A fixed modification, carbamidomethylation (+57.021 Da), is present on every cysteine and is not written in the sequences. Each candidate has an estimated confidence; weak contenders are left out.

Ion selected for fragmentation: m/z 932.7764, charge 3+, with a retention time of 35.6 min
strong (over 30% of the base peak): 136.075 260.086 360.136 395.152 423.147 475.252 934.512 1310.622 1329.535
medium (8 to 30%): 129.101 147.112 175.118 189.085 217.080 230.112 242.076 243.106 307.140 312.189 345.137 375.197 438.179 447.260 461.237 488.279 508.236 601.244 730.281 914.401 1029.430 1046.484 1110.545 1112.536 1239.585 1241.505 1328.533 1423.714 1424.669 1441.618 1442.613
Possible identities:
1. SEQTQNQETAQQLAEEENHIIAER (90%)
Mods: none; Chemical formula: C113H182N36O47; Precursor error: +4.1 ppm; Bond coverage: 9 of 23; Precursor neutral mass: 2795.307 Da
Identified fragments: 175.12 y1, 189.09 a2, 217.08 b2, 345.14 b3, 375.20 y3, 488.28 y4, 1046.48 y18-17^2, 1110.55 y9, 1239.59 y10, 1310.62 y11, 1423.71 y12
Probably mixed in: GSDYIGDQDAIEYMCK, charge 2, m/z 932.89; its peaks: 147.11 y1, 260.09 b3, 307.14 y2, 423.15 b4, 438.18 y3, 601.24 y4, 730.28 y5, 914.40 y7, 1029.43 y8, 1329.54 y11, 1442.61 y12

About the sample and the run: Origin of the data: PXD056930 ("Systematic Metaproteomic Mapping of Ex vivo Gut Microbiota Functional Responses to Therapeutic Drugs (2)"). Sample conditions: organism: human gut metagenome; material: feces (ex vivo cultured gut microbiota). The protein sample was treated with trypsin for digestion. Tandem mass spectra were obtained on Orbitrap Exploris 480 by means of HCD fragmentation.